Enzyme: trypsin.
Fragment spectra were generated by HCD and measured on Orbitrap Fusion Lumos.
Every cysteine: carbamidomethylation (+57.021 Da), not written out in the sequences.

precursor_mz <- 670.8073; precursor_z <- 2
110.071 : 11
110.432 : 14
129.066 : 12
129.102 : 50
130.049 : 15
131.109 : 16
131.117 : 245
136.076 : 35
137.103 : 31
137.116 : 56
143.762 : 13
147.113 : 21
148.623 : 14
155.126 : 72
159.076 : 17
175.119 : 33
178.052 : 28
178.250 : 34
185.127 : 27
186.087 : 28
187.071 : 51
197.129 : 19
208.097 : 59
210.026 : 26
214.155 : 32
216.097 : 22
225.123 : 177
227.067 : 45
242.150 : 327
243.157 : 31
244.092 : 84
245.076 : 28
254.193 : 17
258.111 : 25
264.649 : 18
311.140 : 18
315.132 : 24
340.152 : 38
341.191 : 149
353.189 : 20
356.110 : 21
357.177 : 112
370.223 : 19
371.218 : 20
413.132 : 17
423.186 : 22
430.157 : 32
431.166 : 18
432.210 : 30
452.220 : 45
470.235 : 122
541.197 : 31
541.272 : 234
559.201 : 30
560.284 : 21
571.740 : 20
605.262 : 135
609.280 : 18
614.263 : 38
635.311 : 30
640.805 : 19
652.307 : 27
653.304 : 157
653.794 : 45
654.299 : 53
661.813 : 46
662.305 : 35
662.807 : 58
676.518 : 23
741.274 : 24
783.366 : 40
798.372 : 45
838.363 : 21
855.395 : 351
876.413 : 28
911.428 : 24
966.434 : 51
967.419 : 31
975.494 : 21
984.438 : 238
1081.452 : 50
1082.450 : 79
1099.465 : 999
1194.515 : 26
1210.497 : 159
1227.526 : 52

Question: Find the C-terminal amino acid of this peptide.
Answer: It is lysine (K).

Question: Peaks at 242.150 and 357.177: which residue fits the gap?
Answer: For a gap of 115.027, the match is aspartate (D), with residue mass 115.027.

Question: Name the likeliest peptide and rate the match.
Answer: LQDEGQEAEGEK[Label:13C(6)15N(2)]
Match probability: 99%

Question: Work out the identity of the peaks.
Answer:
ion	m/z
y1	155.126
y3	341.191
y4	470.235
y5	541.272
y7	798.372
y8	855.395
y9	984.438
y10	1099.465
y11	1227.526
y11²⁺	614.263
b2	242.150
b3	357.177
y1-H2O	137.116
y4-H2O	452.220
y6-H2O	652.307
y8-NH3	838.363
y9-H2O	966.434
y9-NH3	967.419
y10-H2O	1081.452
y11-NH3	1210.497
y11-H2O²⁺	605.262
b2-NH3	225.123
b3-NH3	340.152
a2	214.155
internal-EG-CO	159.076
internal-GQ	186.087
internal-EG	187.071
internal-QD-CO	216.097
internal-DE-H2O	227.067
internal-QD	244.092
internal-DE	245.076
internal-QE	258.111
internal-EGQ	315.132
internal-QDEG	430.157

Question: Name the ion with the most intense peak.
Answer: Ion y10 is the peak at m/z 1099.465: the last 10 residues (DEGQEAEGEK), charge 1+.

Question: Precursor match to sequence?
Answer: The m/z should be 670.8064 in theory, so the error is +1.3 ppm.

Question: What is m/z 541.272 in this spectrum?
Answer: m/z 541.272 represents y5, namely the last 5 residues (AEGEK), charge 1+.

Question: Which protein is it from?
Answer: Antiviral innate immune response effector IFIT1 (IFIT1, P09914), residues 227 to 238; it is shared, with other genes numbering 1.